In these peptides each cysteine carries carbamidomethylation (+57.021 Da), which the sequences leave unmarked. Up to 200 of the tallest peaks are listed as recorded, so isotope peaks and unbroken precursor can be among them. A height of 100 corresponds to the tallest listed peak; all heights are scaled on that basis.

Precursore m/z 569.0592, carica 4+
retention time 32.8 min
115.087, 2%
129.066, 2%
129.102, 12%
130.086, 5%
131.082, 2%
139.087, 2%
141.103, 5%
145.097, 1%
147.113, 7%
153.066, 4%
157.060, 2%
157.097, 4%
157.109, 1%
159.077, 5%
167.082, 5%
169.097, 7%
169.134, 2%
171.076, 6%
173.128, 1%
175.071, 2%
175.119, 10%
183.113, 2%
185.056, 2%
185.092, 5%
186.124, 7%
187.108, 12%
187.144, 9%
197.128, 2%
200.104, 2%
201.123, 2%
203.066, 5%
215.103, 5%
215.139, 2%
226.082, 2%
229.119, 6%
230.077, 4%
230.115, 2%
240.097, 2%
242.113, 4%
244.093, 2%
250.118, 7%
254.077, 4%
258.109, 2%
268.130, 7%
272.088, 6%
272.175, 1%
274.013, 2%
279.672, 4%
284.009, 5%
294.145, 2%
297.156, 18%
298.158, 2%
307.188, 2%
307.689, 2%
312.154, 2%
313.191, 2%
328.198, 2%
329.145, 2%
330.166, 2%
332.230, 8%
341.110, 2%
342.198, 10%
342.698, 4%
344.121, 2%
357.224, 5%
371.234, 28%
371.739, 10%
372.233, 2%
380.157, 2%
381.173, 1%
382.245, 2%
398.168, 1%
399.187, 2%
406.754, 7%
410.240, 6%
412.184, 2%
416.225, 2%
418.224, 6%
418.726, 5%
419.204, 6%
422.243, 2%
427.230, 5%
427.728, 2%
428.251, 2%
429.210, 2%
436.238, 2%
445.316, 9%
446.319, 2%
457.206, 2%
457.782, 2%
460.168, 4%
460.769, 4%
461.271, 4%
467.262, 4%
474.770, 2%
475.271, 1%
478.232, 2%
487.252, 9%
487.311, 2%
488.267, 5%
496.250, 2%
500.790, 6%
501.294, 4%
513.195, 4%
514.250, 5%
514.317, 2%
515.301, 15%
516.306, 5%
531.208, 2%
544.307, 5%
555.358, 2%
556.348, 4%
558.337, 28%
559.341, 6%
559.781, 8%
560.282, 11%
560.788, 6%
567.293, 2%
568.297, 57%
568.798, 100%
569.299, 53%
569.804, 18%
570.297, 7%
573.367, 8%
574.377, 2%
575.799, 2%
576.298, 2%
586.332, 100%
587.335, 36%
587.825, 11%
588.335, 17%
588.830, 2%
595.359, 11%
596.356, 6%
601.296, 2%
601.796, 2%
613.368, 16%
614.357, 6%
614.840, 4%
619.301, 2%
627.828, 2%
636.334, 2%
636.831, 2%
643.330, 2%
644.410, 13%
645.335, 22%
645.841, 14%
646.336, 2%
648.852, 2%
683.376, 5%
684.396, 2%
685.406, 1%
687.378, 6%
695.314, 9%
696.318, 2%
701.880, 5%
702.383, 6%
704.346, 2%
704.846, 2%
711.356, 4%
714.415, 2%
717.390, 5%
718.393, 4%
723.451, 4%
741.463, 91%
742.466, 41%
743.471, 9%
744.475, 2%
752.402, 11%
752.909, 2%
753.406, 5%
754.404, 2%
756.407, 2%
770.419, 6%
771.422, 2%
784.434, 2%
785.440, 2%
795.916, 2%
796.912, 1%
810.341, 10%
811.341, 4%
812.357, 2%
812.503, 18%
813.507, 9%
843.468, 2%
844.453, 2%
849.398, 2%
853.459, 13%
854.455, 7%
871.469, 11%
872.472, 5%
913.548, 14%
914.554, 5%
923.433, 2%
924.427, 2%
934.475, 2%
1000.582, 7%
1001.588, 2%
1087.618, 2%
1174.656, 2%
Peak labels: 147.113 -> y1 +K | 332.230 -> y3 +GK | 445.316 -> y4 +L | 573.367 -> y5 +Q | 644.410 -> y6 +A | 741.463 -> y7 +P | 371.234 -> y7++ | 812.503 -> y8 +A | 406.754 -> y8++ | 913.548 -> y9 +T | 1000.582 -> y10 +S | 500.790 -> y10++ | 1087.618 -> y11 +S | 544.307 -> y11++ | 1174.656 -> y12 +S | 587.825 -> y12++ | 645.335 -> y13++ +D | 701.880 -> y14++ +L | 752.402 -> y15++ +T | 795.916 -> y16++ +S | 844.453 -> y17++ +P | 201.123 -> b2 +VT | 357.224 -> b3 +R | 515.301 -> b5 +SA | 586.332 -> b6 +A | 683.376 -> b7 +P | 342.198 -> b7++ | 770.419 -> b8 +S | 871.469 -> b9 +T | 436.238 -> b9++ | 129.102 -> y1-H2O | 130.086 -> y1-NH3 | 556.348 -> y5-NH3 | 636.334 -> y13-H2O++ | 183.113 -> b2-H2O | 427.230 -> b4-NH3 | 853.459 -> b9-H2O | 173.128 -> a2 | 558.337 -> a6 | 843.468 -> a9 | 131.082 -> int SA-CO | 141.103 -> int AP-CO | 157.060 -> int SS-H2O | 157.097 -> int PS-CO | 159.077 -> int SA | 167.082 -> int PS-H2O | 169.097 -> int AP | 175.071 -> int SS | 185.056 -> int DS-H2O | 185.092 -> int PS | 186.124 -> int GK | 187.144 -> int TL-CO | 197.128 -> int TL-H2O | 200.104 -> int AQ | 203.066 -> int DS | 215.139 -> int TL | 229.119 -> int LD | 230.115 -> int SAA | 297.156 -> int PAQ | 312.154 -> int TLD-H2O | 330.166 -> int TLD | 410.240 -> int PAQL | 416.225 -> int TRSA | 467.262 -> int PAQLG | 514.250 -> int PSTLD | 595.359 -> int PAQLGK | 298.158 -> int PAQ 13C | 342.698 -> b7++ 13C | 371.739 -> y7++ 13C | 446.319 -> y4 13C | 501.294 -> y10++ 13C | 516.306 -> b5 13C | 559.341 -> a6 13C | 587.335 -> b6 13C | 588.335 -> b6 13C2 | 636.831 -> y13-H2O++ 13C | 645.841 -> y13++ 13C | 646.336 -> y13++ 13C2 | 702.383 -> y14++ 13C | 742.466 -> y7 13C | 743.471 -> y7 13C2 | 744.475 -> y7 13C3 | 752.909 -> y15++ 13C | 771.422 -> b8 13C | 813.507 -> y8 13C | 854.455 -> b9-H2O 13C | 872.472 -> b9 13C | 914.554 -> y9 13C | 1001.588 -> y10 13C
Rank 1: VTRSAAPSTLDSSSTAPAQLGKK
Match confidence: 0.99
Mods: none
Residues whose order the peaks leave open: V1-T2, S4-A5, G21-K22

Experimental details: Species of origin: Homo sapiens. The digesting enzyme was trypsin. Fragmentation method: HCD.